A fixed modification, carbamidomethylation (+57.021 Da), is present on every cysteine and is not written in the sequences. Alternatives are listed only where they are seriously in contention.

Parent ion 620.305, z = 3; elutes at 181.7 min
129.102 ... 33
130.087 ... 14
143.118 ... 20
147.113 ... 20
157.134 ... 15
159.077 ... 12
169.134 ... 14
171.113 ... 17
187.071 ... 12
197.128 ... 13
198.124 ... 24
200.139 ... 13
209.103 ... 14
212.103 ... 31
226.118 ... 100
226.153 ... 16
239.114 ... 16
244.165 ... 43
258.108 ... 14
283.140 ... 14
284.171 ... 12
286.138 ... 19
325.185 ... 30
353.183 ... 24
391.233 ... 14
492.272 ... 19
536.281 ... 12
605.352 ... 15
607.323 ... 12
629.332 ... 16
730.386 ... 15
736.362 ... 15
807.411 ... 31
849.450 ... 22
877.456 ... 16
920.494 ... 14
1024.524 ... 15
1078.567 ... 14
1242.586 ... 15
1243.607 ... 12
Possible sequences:
1. SGFPQVSMFFTHTFPK via the M+1 peak	0.90
Chemical formula: C89H124N20O22S | Share of listed intensity explained: 31% | Protein: Histidine-rich glycoprotein (HRG, P04196) | Protein positions: 510-525 | Species: Homo sapiens | Residues the ladder does not order: S1-V6, S7-M8, H12-T13
Fragment matches:
129.102,y1-H2O
130.087,y1-NH3
147.113,y1
226.153,y2-H2O
244.165,y2
325.185,int(PQV)
391.233,y3
629.332,y5
730.386,y6
877.456,y7
1024.524,y8
1242.586,y10

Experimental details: This sample is of Homo sapiens origin. Sample conditions: material: colon mucosa biopsy; clinical group: rheumatoid arthritis, gastrointestinal healthy; method: label-free LC-MS/MS, Q Exactive Plus, positive DDA. Protease used: trypsin. Ions fragmented via HCD.